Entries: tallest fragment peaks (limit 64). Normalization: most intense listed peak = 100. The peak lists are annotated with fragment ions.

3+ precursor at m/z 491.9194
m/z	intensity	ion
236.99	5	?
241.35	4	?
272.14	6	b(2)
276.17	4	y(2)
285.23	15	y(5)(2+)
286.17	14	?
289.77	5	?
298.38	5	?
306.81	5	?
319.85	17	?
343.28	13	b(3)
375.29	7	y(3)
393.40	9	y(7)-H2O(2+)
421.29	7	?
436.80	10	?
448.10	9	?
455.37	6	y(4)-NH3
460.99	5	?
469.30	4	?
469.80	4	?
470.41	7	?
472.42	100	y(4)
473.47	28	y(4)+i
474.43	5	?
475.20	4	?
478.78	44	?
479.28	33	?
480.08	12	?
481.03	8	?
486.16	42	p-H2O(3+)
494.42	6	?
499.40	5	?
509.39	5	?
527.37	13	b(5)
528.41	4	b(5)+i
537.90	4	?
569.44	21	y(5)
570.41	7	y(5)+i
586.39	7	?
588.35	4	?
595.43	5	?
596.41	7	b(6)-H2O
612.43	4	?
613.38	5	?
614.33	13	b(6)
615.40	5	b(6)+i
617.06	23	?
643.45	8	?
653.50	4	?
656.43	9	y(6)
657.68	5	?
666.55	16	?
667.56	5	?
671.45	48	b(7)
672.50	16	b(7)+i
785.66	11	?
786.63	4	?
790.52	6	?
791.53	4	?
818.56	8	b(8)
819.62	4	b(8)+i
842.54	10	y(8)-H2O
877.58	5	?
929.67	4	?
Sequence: DRAPSSGFSPPVTR, probability 99%
Modified residues: none
Theoretical neutral mass: 1472.7372 Da
Share of listed intensity explained: 53%
Precursor neutral mass: 1472.736 Da
Order taken from the database: D1-R2, P4-S5, T13-R14

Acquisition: Organism of origin: Arabidopsis thaliana. The sample: genotype: DCS4 overexpression (Flag tag); treatment: immunoprecipitation bait DCS4 (Flag tag). Protease for the digest: trypsin. MS2 spectra: HCD, acquired on Orbitrap Fusion. Expect fragment mass errors of up to 0.5 m/z.